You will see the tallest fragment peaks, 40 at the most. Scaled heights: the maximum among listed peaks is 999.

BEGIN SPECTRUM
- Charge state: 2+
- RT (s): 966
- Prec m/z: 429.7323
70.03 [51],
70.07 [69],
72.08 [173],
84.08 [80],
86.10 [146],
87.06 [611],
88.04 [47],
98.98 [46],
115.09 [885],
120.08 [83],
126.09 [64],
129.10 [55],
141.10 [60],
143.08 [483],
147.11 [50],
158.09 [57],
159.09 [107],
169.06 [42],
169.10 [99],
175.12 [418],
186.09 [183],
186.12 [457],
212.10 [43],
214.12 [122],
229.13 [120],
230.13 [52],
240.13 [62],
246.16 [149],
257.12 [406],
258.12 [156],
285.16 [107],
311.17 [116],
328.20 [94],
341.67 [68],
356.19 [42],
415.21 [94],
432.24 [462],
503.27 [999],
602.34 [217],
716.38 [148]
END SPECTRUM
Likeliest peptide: AANVAWAR
Estimated confidence: 99%
Formula: C38H59N13O10
Calculated mass: 857.4508 Da
Mass error: -0.9 ppm
Backbone bonds with an ion: 6 of 7
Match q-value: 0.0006
Source protein: Larval serum protein 1 beta chain (Lsp1beta, P11996)
Peptide ends: one end was not made by the enzyme
Peak identities:
- Imm-V, 72.08
- Imm-N, 87.06
- a2, 115.09
- b2, 143.08
- y1-17, 158.09
- Imm-W, 159.09
- y1, 175.12
- internal-AN, 186.09
- internal-NV-28, 186.12
- internal-NV, 214.12
- a3, 229.13
- internal-AW-28, 230.13
- y2, 246.16
- b3, 257.12
- internal-AW, 258.12
- internal-ANV, 285.16
- a4, 328.20
- b4, 356.19
- y3-17, 415.21
- y3, 432.24
- y4, 503.27
- y5, 602.34
- y6, 716.38

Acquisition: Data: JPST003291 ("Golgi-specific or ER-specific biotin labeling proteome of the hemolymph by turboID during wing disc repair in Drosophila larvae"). This sample is of Drosophila melanogaster origin. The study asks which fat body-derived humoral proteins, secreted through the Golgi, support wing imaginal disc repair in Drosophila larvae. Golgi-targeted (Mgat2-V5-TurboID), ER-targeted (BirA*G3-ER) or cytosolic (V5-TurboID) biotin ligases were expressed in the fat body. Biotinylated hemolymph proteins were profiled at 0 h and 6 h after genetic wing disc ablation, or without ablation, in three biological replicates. Recorded for this sample: material: larval hemolymph; genotype: fat body Mgat2-V5-TurboID (Golgi-targeted); treatment: wing disc ablation. Digestion: trypsin. Tandem mass spectra were obtained on Q Exactive by means of HCD fragmentation.